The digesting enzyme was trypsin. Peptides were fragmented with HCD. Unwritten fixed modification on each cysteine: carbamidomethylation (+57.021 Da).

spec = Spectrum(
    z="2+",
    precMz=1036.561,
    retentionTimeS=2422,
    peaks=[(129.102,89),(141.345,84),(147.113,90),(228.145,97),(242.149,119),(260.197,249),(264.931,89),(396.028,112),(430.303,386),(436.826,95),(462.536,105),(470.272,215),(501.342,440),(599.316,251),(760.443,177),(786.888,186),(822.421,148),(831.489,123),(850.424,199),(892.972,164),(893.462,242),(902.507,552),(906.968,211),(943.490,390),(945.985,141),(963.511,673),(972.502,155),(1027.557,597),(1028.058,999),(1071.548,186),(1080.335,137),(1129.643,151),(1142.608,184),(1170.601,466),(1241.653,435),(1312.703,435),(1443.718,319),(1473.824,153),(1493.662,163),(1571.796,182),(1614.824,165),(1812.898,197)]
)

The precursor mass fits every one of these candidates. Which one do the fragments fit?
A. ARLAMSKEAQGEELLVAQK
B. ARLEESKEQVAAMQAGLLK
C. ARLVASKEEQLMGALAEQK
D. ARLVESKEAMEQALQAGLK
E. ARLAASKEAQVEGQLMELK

B fits best. The b and y ion matches total 3 for A, 22 for B, 3 for C, 7 for D and 6 for E.

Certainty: 99%
What each peak is: y1 147.113 | y2 260.197 | y4 430.303 | y5 501.342 | y7 760.443 | y8 831.489 | y9 902.507 | y11 1129.643 | y14 1473.824 | b2 228.145 | b4 470.272 | b5 599.316 | b8 943.490 | b9 1071.548 | b10 1170.601 | b11 1241.653 | b12 1312.703 | b13 1443.718 | b14 1571.796 | b16++ 850.424 | b17++ 906.968 | b18++ 963.511 | y1-H2O 129.102 | p-H2O++ 1027.557 | p-NH3++ 1028.058 | internal-VAA 242.149